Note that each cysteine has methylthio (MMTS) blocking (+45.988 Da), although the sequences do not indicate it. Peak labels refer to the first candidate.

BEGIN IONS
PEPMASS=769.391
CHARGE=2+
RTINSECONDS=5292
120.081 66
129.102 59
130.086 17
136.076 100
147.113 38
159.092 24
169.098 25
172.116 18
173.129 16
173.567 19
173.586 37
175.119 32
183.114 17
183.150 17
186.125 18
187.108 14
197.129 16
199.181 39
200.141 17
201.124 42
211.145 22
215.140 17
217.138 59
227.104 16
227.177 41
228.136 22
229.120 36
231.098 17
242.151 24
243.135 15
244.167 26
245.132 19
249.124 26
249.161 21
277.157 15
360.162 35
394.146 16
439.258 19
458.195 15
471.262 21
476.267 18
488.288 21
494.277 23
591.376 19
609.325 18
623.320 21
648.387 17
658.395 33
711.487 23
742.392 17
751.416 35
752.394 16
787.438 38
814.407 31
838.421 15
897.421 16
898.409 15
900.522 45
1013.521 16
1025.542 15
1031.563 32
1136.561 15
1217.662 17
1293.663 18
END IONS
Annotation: 120.081 is immonium F, 129.102 is y_1-H2O, 130.086 is y_1-NH3, 147.113 is y_1, 217.138 is a_2, 245.132 is b_2, 360.162 is b_3, 394.146 is int(DFM), 471.262 is y_4-NH3, 488.288 is y_4, 658.395 is y_6, 787.438 is y_7, 900.522 is y_8, 1031.563 is y_9, 1293.663 is y_11
Ranking:
* MLDFMLEAVNNIK (99%)
Mods: none; Chemical formula: C68H112N16O20S2; Monoisotopic mass: 1536.7680 Da; Share of listed intensity explained: 31%; Source protein: Polypeptide N-acetylgalactosaminyltransferase 3 (Galnt3, P70419); Position in protein: 62-74; Protein's organism: Mus musculus

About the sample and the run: The biological source of the sample is Mus musculus. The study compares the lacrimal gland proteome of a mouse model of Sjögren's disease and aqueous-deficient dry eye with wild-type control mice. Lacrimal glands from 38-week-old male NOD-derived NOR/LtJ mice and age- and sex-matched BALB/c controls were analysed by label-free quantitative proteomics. Sample conditions: material: lacrimal gland; strain: BALB/c; health: healthy control; time: 38 weeks of age; extract: urea lysate, S-Trap tryptic digest. Cleaved with trypsin. Run on Orbitrap Fusion ETD, fragmented with HCD.